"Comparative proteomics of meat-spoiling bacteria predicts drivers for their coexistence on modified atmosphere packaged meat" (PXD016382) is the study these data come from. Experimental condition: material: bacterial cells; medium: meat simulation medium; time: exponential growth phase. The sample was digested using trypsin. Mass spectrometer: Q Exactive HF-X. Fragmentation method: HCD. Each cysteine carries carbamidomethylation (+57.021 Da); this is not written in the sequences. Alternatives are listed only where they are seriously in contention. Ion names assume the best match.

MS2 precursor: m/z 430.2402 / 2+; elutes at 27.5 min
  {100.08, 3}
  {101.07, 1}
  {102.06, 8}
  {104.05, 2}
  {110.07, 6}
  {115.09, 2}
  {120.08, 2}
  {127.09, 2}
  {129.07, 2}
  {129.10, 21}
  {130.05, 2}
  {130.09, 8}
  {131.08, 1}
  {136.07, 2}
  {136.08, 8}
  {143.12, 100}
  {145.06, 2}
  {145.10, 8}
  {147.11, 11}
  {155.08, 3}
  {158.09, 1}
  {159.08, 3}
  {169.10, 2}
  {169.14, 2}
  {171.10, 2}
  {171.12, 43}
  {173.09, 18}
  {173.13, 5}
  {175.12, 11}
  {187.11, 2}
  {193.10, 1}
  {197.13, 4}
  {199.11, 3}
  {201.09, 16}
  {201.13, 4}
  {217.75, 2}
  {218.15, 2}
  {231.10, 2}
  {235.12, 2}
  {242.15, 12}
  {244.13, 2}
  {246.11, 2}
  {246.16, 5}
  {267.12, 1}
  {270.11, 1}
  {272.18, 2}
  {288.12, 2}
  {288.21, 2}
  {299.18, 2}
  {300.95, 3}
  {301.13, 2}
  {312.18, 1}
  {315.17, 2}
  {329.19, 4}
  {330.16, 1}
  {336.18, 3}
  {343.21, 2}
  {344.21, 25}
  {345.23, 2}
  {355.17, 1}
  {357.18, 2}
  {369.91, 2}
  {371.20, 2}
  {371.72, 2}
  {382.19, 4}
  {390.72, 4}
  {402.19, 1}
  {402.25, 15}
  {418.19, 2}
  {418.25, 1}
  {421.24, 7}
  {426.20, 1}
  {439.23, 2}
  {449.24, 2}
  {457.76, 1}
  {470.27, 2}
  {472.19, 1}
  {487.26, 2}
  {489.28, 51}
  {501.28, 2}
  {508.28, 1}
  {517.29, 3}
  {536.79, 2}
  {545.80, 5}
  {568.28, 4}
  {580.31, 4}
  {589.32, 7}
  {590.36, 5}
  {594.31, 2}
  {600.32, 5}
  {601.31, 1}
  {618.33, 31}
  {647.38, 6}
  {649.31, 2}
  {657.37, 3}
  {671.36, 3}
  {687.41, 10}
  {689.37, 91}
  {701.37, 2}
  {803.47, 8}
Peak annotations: 102.06 is imm E | 143.12 is a2 | 145.06 is int(SG) | 158.09 is y1-NH3 | 171.12 is b2 | 173.09 is int(AE-CO) | 175.12 is y1 | 201.09 is int(AE) | 242.15 is b3 | 244.13 is int(SGV) | 246.16 is y2 | 270.11 is int(AES-H2O) | 288.12 is int(AES) | 315.17 is int(SGVA) | 336.18 is y7-H2O(2+) | 345.23 is y3 | 371.20 is b4 | 402.25 is y4 | 421.24 is prec-H2O(2+) | 489.28 is y5 | 600.32 is y6-H2O | 601.31 is y6-NH3 | 618.33 is y6 | 671.36 is y7-H2O | 689.37 is y7
Best hit: GIAESGVAR
Match confidence: 99%
Mods: none | Molecular formula: C35H62N12O13 | Theoretical neutral mass: 858.4559 Da | Error: +11.5 ppm | Cleavages seen: 7 of 8 | Protein's organism: Carnobacterium maltaromaticum | Observed mass: 858.466 Da | Order taken from the database: G1-I2